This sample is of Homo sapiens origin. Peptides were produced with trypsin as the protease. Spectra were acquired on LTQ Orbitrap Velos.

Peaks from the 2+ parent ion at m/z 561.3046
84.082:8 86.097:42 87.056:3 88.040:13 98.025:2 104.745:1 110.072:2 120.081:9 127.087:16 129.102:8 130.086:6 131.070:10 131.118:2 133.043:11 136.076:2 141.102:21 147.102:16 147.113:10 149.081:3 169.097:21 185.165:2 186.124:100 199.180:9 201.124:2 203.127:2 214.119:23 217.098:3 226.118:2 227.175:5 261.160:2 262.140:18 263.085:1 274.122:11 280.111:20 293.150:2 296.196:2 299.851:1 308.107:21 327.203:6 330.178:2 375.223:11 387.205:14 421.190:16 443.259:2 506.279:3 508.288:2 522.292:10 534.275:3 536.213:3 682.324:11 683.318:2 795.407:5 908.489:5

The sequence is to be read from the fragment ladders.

The 2+ precursor ion, m/z 561.3046, has neutral mass 1120.595 Da.

y series, read from the C-terminus, starting from water plus a proton (19.018):
y1 147.113: +128.095 = K
y2 262.140: +115.027 = D
y3 375.223: +113.083 = L/I
y4 522.292: +147.069 = F
y5 682.324: +160.032 = C(+57.02)
y6 795.407: +113.083 = L/I
y7 908.489: +113.082 = L/I
Gap from the last y ion to MH+: 213.11 = perhaps G + R, or N + V (order unknown)

Stepping through the b ions from the N-terminus, beginning from a proton (1.007):
b2 214.119: +213.112 = perhaps G + R, or N + V (order unknown)
b3 327.203: +113.084 = L/I

These singly charged ions give only part of the sequence: <gap 213.112>LLC[+57.0215]FLDK. I and L are not distinguished.

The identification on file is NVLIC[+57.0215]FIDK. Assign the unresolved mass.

213.112 Da is NV, whose residues add up to 213.111.
The peptide's calculated mass is 1120.595 Da.

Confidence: 99%
Explained peaks:
186.124: a2
86.097: Imm-L/I
214.119: b2
308.107: C[+57.0215]F internal
280.111: C[+57.0215]F-CO internal
262.140: y2
421.190: IC[+57.0215]F internal
387.205: LIC[+57.0215] internal
88.040: Imm-D
682.324: y5
133.043: Imm-C(cam)
274.122: IC[+57.0215] internal
375.223: y3
522.292: y4
147.113: y1
120.081: Imm-F
199.180: LI-CO internal
129.102: y1-H2O
84.082: Imm-K-NH3
130.086: y1-NH3
327.203: b3
227.175: LI internal
795.407: y6
908.489: y7
534.275: LIC[+57.0215]F internal
87.056: a1
536.213: C[+57.0215]FID internal
261.160: FI internal